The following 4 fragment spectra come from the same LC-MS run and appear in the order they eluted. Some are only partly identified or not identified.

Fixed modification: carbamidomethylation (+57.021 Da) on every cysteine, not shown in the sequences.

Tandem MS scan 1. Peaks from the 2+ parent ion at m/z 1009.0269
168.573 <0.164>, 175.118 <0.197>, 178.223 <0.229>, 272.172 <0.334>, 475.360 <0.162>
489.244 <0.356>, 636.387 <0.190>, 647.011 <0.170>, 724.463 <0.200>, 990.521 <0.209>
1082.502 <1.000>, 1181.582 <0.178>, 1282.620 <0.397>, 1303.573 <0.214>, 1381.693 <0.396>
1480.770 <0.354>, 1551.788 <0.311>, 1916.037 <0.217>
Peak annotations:
175.118: y1 +R
489.244: y4 +DAQ
1082.502: y9
1181.582: y10 +V
1282.620: y11 +T
1381.693: y12 +V
1480.770: y13 +V
1551.788: y14 +A
636.387: b6
Rank 1: KVTHAVVTVPAYFN(+0.98)DAQR
Match confidence: high, 90%
Other candidates: none in contention
Mods: deamidation on N14
Chemical formula: C91H141N25O27
Protein's organism: Homo sapiens

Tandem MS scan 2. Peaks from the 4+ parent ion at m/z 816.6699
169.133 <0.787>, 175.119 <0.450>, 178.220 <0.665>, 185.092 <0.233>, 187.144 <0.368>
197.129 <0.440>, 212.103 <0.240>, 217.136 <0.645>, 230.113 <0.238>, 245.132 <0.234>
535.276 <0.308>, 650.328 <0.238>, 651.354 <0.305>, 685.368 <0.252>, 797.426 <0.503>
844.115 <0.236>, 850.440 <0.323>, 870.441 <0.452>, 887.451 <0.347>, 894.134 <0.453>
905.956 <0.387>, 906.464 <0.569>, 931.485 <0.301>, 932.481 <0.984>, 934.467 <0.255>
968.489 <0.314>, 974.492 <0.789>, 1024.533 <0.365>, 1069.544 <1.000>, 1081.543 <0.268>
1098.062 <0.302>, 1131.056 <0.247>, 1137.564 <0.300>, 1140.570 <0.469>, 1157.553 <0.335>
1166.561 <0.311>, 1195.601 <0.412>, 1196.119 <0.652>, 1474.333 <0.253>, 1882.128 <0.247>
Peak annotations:
175.119: y1 +R
932.481: y9
1069.544: y10 +H
535.276: y10++
1140.570: y11 +A
870.441: y17++
905.956: y18++ +A
974.492: y19++ +H
1195.601: y23++
797.426: y23+++
245.132: b2 +LM
1098.062: b21++
968.489: b28+++
217.136: a2
169.133: internal-PV-CO
197.129: internal-PV
212.103: internal-QT-H2O
230.113: internal-QT
906.464: y18++ iso1
Rank 1: LMQTLEGTPVFVHAGPFANIAHGNSSIIADR
Match confidence: high, 90%
Other candidates: none in contention
Mods: none
Chemical formula: C145H227N41O43S
Protein's organism: Homo sapiens

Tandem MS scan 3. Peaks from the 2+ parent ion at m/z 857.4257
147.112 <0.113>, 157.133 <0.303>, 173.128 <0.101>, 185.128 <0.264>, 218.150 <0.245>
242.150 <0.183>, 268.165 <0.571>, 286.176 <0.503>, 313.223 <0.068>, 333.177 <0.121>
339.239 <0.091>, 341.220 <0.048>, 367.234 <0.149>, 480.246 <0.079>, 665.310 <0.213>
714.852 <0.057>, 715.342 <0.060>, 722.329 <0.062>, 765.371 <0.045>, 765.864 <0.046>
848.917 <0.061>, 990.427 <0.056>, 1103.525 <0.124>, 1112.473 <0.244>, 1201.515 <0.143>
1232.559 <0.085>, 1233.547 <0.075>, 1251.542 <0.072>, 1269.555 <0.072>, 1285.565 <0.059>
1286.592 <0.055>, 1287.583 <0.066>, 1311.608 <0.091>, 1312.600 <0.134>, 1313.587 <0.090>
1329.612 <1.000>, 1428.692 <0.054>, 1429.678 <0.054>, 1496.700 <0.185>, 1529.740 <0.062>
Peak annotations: no assignments
Rank 1: unknown

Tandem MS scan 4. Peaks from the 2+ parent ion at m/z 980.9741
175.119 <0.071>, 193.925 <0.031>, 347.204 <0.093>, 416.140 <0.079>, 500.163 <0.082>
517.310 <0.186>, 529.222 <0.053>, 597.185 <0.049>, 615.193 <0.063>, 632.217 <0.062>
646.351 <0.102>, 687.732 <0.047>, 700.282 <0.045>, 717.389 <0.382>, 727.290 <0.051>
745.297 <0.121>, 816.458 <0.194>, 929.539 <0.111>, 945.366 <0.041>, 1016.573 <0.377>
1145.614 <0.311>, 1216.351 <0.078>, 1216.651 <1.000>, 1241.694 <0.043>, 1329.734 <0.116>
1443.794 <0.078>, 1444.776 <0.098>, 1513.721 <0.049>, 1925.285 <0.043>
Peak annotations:
175.119: y1 +R
347.204: y3 +AT
517.310: y5 +GL
646.351: y6 +E
717.389: y7 +A
816.458: y8 +V
929.539: y9 +L
1016.573: y10 +S
1145.614: y11 +E
1216.651: y12 +A
1329.734: y13 +I
1443.794: y14 +N
632.217: b6
745.297: b7 +I
500.163: b5-H2O
615.193: b6-NH3
727.290: b7-H2O
416.140: internal-N(+0.98)GEN
Rank 1: DTN(+0.98)GENIAESLVAEGLATR
Match confidence: high, 95%
Other candidates: none in contention
Mods: deamidation on N3
Chemical formula: C80H133N23O34
Protein's organism: Homo sapiens

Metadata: In terms of species, the sample is from Homo sapiens. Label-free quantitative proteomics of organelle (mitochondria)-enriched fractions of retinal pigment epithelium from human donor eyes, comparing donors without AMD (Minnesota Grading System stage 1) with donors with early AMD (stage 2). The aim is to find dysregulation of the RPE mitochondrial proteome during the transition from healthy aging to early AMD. Experimental condition: material: retinal pigment epithelium, organelle-enriched fraction; clinical group: no AMD (Minnesota Grading System stage 1). Digestion of the proteins employed trypsin. Tandem mass spectra were obtained on Orbitrap Fusion Lumos.